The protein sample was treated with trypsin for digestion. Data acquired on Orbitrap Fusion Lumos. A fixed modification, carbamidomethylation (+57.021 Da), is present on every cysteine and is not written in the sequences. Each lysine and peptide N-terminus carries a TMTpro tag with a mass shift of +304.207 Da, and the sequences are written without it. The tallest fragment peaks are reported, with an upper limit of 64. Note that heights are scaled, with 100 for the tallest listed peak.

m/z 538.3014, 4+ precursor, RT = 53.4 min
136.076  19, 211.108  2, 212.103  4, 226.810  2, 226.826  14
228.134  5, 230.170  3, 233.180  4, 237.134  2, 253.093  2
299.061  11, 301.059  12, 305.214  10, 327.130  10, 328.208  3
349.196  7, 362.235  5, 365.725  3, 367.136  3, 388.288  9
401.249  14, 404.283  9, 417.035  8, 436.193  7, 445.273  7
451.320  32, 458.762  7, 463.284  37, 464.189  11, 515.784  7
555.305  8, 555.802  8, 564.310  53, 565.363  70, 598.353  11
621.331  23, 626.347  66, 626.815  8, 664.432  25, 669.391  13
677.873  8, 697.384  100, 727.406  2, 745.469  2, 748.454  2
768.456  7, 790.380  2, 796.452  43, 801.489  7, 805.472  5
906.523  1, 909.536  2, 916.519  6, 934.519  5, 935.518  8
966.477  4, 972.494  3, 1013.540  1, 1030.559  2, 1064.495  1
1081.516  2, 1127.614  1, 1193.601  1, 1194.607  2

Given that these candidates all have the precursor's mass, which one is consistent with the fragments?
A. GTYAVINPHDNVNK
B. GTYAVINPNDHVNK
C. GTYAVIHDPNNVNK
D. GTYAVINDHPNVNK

It is B, GTYAVINPNDHVNK. Matching the b and y ions to the spectrum gives 16 for A, 20 for B, 12 for C and 14 for D.

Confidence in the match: very high
Peak identities: Y immonium = 136.076 | internal NP = 212.103 | internal IN = 228.134 | internal HV = 237.134 | internal DH = 253.093 | cleaved tag = 305.214 | internal PND = 327.130 | b1 = 362.235 | internal NDH = 367.136 | y4²⁺ = 401.249 | b2-H2O = 445.273 | y1 = 451.320 | y5²⁺ = 458.762 | b2 = 463.284 | internal PNDH = 464.189 | y6²⁺ = 515.784 | y7-H2O²⁺ = 555.305 | y7-NH3²⁺ = 555.802 | y7²⁺ = 564.310 | y2 = 565.363 | a3 = 598.353 | y8²⁺ = 621.331 | b3 = 626.347 | y3 = 664.432 | a4 = 669.391 | y9²⁺ = 677.873 | b4 = 697.384 | y10²⁺ = 727.406 | a5 = 768.456 | b5 = 796.452 | y4 = 801.489 | b6 = 909.536 | y5 = 916.519 | y6-NH3 = 1013.540 | y6 = 1030.559 | y7 = 1127.614